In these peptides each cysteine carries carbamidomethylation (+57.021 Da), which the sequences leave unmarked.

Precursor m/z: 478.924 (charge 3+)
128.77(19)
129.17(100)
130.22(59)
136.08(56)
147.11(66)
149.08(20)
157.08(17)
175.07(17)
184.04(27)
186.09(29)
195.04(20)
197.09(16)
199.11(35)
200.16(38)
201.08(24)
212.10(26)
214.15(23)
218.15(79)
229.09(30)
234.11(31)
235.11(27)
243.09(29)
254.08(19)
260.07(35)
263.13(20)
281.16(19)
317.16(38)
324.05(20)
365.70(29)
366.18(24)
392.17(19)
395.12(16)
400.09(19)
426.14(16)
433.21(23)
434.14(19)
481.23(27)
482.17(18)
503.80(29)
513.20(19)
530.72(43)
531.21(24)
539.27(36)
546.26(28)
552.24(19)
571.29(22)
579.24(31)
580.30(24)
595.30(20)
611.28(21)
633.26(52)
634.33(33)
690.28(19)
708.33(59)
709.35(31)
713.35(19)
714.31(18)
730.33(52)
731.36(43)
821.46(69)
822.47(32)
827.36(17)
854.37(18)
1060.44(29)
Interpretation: NNEAGKLEVYVAK
Conf.: secure, 99%
Modified residues: none
Molecular formula: C63H103N17O21
Calculated mass: 1433.7514 Da
Backbone bonds with an ion: 9 of 12
Residues the ladder does not order: G5-K6, V9-Y10
Peaks accounted for:
* 147.11 = y1
* 218.15 = y2
* 317.16 = y3
* 579.24 = y5
* 708.33 = y6
* 821.46 = y7
* 503.80 = y9^2
* 539.27 = y10^2
* 229.09 = b2
* 129.17 = y1-H2O
* 200.16 = y2-H2O
* 212.10 = b2-NH3
* 136.08 = Imm-Y
* 709.35 = y6 iso1
* 822.47 = y7 iso1

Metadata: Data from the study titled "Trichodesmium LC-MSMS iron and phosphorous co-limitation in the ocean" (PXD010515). This sample is of Trichodesmium erythraeum IMS101 origin. Recorded for this sample: strain: IMS101. Protein cleavage by trypsin. These spectra were measured on Orbitrap Fusion. Low-resolution MS/MS; allow 0.5 m/z on fragment masses.